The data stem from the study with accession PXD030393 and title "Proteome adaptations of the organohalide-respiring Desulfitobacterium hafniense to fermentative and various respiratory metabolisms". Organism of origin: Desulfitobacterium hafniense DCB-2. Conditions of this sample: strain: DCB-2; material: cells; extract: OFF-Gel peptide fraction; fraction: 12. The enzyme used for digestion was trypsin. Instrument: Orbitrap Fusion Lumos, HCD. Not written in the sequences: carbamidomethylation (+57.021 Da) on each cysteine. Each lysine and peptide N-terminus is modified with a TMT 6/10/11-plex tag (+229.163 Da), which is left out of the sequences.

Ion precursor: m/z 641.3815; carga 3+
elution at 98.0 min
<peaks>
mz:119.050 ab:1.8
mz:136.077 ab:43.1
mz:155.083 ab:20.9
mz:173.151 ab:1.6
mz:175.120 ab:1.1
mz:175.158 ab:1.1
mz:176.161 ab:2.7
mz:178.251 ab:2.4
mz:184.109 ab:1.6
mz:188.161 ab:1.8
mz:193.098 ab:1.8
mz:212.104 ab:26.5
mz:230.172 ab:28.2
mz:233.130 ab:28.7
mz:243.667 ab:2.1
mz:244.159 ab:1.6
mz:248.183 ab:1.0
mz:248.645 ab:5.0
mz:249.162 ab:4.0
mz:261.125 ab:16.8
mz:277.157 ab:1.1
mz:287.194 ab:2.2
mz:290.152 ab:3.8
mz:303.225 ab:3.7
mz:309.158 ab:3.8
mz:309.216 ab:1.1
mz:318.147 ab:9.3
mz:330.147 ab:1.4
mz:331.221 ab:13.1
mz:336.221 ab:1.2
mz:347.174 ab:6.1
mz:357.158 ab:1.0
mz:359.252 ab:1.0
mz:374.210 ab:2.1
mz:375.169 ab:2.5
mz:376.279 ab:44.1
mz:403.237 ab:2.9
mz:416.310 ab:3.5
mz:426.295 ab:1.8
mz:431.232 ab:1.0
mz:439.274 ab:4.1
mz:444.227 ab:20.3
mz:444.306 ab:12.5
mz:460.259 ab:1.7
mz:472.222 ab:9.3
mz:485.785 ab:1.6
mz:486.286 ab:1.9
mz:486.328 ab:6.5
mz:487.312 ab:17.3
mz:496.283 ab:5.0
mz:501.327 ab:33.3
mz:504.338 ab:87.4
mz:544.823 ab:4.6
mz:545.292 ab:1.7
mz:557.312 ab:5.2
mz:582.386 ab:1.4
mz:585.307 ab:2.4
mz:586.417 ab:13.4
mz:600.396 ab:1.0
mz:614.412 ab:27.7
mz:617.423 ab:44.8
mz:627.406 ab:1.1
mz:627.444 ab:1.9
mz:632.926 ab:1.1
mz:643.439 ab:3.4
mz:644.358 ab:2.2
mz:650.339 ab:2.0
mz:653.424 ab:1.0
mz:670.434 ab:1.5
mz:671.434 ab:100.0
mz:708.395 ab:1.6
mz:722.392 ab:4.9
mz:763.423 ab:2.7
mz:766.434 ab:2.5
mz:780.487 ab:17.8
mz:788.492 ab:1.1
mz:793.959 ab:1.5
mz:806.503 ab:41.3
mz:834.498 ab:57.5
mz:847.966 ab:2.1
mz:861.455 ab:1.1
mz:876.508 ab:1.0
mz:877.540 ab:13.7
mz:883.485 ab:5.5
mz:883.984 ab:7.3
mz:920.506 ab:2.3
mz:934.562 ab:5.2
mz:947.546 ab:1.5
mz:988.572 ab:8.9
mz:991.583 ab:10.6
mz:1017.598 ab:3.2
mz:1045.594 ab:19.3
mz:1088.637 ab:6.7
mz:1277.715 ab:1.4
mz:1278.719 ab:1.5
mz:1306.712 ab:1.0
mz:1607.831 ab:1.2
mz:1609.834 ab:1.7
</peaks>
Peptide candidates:
  TLGLGYPGGPYIQK: 99%
Modified residues: only the fixed ones | Theoretical neutral mass: 1921.1079 Da | Mass error: +7.7 ppm | Protein: tRNA N6-adenosine threonylcarbamoyltransferase (tsaD, Q24QC9) | Organism: Desulfitobacterium hafniense | Neutral mass: 1921.123 Da
Fragment annotation: 671.434 -> b5, 504.338 -> y2, 834.498 -> b6, 617.423 -> y3, 376.279 -> y1, 136.077 -> imm Y, 806.503 -> a6, 501.327 -> b3, 233.130 -> internal YP-CO, 230.172 -> whole tag, 614.412 -> b4, 212.104 -> internal PGG, 155.083 -> internal PG, 1045.594 -> b9, 780.487 -> y4, 487.312 -> y2-NH3, 261.125 -> internal YP, 877.540 -> y5, 586.417 -> a4, 331.221 -> b1, 444.306 -> b2, 991.583 -> y7, 472.222 -> internal PGGPY, 318.147 -> internal GYP, 988.572 -> b8, 1088.637 -> y8, 486.328 -> y2-H2O, 934.562 -> y6, 544.823 -> y8^2, 439.274 -> y5^2, 249.162 -> internal YI-CO, 309.158 -> internal PGGP, 303.225 -> a1, 416.310 -> a2, 643.439 -> a5, 1017.598 -> a9, 375.169 -> internal GYPG, 585.307 -> internal PGGPYI, 374.210 -> internal PYI, 426.295 -> b2-H2O, 244.159 -> y2-NH3^2, 277.157 -> internal YI, 309.216 -> y3^2, 653.424 -> b5-H2O, 359.252 -> y1-NH3, 600.396 -> y3-NH3, 431.232 -> internal LGYP